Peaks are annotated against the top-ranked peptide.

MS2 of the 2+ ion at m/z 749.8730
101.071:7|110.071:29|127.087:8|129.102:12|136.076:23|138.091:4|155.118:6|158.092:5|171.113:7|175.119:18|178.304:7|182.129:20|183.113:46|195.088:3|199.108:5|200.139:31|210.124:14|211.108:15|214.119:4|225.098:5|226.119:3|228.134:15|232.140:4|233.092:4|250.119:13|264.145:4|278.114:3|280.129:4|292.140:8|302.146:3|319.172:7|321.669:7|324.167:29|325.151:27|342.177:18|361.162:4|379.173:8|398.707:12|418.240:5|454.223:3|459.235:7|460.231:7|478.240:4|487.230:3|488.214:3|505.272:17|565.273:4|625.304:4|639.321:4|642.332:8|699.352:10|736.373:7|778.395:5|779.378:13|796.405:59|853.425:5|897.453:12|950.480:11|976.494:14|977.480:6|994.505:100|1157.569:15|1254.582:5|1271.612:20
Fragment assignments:
| m/z | ion |
|---|---|
| 175.12 | y1 |
| 232.14 | y2 |
| 319.17 | y3 |
| 418.24 | y4 |
| 505.27 | y5 |
| 642.33 | y6 |
| 699.35 | y7 |
| 796.41 | y8 |
| 398.71 | y8²⁺ |
| 897.45 | y9 |
| 994.51 | y10 |
| 1157.57 | y11 |
| 1271.61 | y12 |
| 228.13 | b2 |
| 342.18 | b3 |
| 158.09 | y1-NH3 |
| 302.15 | y3-NH3 |
| 625.30 | y6-NH3 |
| 778.40 | y8-H2O |
| 779.38 | y8-NH3 |
| 976.49 | y10-H2O |
| 977.48 | y10-NH3 |
| 1254.58 | y12-NH3 |
| 210.12 | b2-H2O |
| 211.11 | b2-NH3 |
| 324.17 | b3-H2O |
| 325.15 | b3-NH3 |
| 487.23 | b4-H2O |
| 488.21 | b4-NH3 |
| 101.07 | a1 |
| 200.14 | a2 |
| 171.11 | int PT-CO |
| 195.09 | int GH |
| 199.11 | int PT |
| 214.12 | int VN |
| 225.10 | int HS |
| 250.12 | int NY-CO |
| 278.11 | int NY |
| 292.14 | int PGH |
| 379.17 | int PGHS |
| 478.24 | int PGHSV |
| 565.27 | int PGHSVS |
| 110.07 | imm. H |
| 136.08 | imm. Y |
First choice: QVNYPTPGHSVSGR
P(correct): 0.99
Molecular formula: C64H99N21O21
Precursor mass error: -0.7 ppm
Bonds covered: 12 of 13
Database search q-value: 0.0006
Protein match: Basement membrane-specific heparan sulfate proteoglycan core protein (O3P69_003490, A0AAW0UMJ9)
Residues: 1518-1531
Protein's organism: Scylla paramamosain
Observed mass: 1497.731 Da
Specificity: one end was not made by the enzyme
Order taken from the database: Q1-V2

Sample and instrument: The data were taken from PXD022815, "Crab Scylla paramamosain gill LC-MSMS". The biological source of the sample is Scylla paramamosain. Protein digestion was performed with trypsin. These are HCD spectra acquired on Orbitrap Fusion Lumos.